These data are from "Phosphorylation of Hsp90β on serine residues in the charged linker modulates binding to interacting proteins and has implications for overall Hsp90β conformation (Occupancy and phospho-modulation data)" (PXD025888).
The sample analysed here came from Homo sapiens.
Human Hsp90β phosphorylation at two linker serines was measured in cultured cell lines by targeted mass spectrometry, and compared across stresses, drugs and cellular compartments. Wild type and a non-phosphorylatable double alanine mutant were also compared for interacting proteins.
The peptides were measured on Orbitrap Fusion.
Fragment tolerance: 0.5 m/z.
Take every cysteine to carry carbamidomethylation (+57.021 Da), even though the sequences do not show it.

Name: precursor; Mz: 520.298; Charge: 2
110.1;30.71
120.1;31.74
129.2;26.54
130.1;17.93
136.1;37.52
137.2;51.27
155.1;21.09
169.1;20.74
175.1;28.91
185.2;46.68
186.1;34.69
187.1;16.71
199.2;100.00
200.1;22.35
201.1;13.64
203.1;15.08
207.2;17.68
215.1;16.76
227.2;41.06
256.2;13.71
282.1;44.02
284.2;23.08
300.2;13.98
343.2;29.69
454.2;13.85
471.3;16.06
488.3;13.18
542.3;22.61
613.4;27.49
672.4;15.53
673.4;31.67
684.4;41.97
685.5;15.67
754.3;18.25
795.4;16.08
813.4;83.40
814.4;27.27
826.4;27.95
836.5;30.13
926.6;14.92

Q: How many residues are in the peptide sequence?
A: 10 residues long.

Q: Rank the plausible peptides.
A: LLEAAAQSTK[Label:13C(6)15N(2)] (99%)

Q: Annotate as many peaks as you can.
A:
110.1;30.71 ?
120.1;31.74 ?
129.2;26.54 ?
130.1;17.93 ?
136.1;37.52 ?
137.2;51.27 y1-H2O+
155.1;21.09 y1+
169.1;20.74 ?
175.1;28.91 ?
185.2;46.68 ?
186.1;34.69 ?
187.1;16.71 ?
199.2;100.00 a2+
200.1;22.35 ?
201.1;13.64 ?
203.1;15.08 ?
207.2;17.68 ?
215.1;16.76 ?
227.2;41.06 b2+
256.2;13.71 y2+
282.1;44.02 ?
284.2;23.08 ?
300.2;13.98 ?
343.2;29.69 y3+
454.2;13.85 y4-NH3+
471.3;16.06 y4+
488.3;13.18 ?
542.3;22.61 y5+
613.4;27.49 y6+
672.4;15.53 ?
673.4;31.67 ?
684.4;41.97 y7+
685.5;15.67 y7+ isotope
754.3;18.25 ?
795.4;16.08 y8-H2O+
813.4;83.40 y8+
814.4;27.27 y8+ isotope
826.4;27.95 ?
836.5;30.13 ?
926.6;14.92 y9+

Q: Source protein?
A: Plectin (PLEC, Q15149), residues 4600 to 4609.